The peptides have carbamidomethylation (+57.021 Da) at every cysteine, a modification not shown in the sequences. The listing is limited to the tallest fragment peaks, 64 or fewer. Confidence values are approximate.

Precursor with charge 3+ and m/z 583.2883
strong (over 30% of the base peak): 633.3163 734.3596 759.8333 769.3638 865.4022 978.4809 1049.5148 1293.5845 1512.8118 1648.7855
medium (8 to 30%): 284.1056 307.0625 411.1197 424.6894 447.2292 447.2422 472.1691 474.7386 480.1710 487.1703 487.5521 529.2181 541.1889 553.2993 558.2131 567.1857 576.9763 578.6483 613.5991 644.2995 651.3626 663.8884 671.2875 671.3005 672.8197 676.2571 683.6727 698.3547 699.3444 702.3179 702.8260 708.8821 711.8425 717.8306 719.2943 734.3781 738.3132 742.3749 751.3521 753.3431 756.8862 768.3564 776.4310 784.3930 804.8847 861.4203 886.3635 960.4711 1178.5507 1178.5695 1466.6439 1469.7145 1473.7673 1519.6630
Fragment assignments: 424.6894 y6-NH3²⁺; 447.2292 y3; 633.3163 y4; 699.3444 b6; 702.3179 y11-H2O²⁺; 702.8260 y11-NH3²⁺; 734.3596 y5; 753.3431 b7-NH3; 759.8333 y12-NH3²⁺; 768.3564 y12²⁺; 865.4022 y6; 960.4711 y7-H2O; 978.4809 y7; 1049.5148 y8; 1178.5695 y9; 1293.5845 y10; 1648.7855 y13
Peptide call: VINQDEALMTWYHK
Estimated probability: 0.99
Other contenders: n/a
Mods: none | Calculated mass: 1746.8399 Da | Share of listed intensity explained: 44% | Backbone bonds with an ion: 10 of 13 | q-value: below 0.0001 | From protein: Peptidase S8 (D1632_14605, A0A3M7L7S0) | Taxon: Chryseobacterium nematophagum | Observed mass: 1746.843 Da

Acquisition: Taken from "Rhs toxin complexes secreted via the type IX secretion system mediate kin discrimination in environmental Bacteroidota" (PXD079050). Sample organism: Chryseobacterium nematophagum. Proteins were subjected to digestion with trypsin. The spectra were recorded on timsTOF HT.